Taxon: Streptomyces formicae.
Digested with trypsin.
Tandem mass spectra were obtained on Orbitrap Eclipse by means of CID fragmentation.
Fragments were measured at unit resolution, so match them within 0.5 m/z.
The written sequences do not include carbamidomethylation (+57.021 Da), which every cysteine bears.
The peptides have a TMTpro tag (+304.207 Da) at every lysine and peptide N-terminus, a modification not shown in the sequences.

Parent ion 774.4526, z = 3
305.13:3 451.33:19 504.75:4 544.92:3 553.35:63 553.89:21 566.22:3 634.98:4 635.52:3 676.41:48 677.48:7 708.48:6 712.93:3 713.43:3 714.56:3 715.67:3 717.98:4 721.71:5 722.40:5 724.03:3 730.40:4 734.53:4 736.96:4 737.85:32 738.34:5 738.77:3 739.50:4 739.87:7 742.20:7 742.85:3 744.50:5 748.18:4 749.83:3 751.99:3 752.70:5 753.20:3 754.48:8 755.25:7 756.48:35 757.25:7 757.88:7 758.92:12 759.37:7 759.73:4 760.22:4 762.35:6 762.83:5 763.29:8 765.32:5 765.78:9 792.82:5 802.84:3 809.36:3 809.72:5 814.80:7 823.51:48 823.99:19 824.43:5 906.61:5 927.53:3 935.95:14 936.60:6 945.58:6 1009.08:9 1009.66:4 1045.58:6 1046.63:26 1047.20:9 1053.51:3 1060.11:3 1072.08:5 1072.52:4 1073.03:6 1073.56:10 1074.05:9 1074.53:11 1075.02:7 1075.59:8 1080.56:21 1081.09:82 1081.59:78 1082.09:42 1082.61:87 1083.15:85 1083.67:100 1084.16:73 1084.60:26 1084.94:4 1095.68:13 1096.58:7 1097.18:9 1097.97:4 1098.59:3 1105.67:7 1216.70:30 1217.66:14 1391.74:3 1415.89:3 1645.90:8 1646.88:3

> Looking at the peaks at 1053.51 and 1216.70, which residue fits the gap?
With a residue mass of 163.06, tyrosine (Y) matches the gap of 163.19.

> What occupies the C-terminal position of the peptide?
Lysine, K.

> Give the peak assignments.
[(451.33, "y1"), (553.35, "b4++"), (634.98, "b5++"), (676.41, "y3"), (677.48, "y3 M+1"), (708.48, "b6++"), (758.92, "b7++"), (823.51, "b8++"), (906.61, "y5"), (935.95, "b10++"), (1053.51, "y6"), (1105.67, "b4"), (1216.70, "y7"), (1217.66, "y7 M+1"), (1415.89, "b6"), (1645.90, "b8"), (1646.88, "b8 M+1")]

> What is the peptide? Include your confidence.
KRPDYFTEPQK 99%